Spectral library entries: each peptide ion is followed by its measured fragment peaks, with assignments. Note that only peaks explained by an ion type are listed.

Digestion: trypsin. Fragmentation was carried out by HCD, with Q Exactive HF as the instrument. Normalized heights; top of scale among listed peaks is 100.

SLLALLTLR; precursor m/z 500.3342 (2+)
157.134=9.7% int(LA-CO)
173.129=100.0% a2+
175.119=9.2% y1+
185.129=14.1% int(LA)
201.124=58.4% b2+
298.215=4.6% int(LLA)
314.208=20.8% b3+
385.245=8.5% b4+
389.252=16.7% y3+
502.337=35.9% y4+
615.419=55.8% y5+
686.459=93.3% y6+
799.541=84.6% y7+
Confidence: 99%

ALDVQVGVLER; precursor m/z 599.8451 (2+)
157.134=80.3% a2+
175.120=14.8% y1+
185.129=24.7% b2+
228.135=12.2% int(VQ)
300.158=81.3% b3+
343.161=15.1% int(DVQ)
417.249=12.2% y3+
527.284=10.3% b5+
573.335=83.1% y5+
672.407=91.4% y6+
783.442=10.8% y7-NH3+
800.468=100.0% y7+
899.545=26.6% y8+
1014.550=60.3% y9+
Confidence: 99%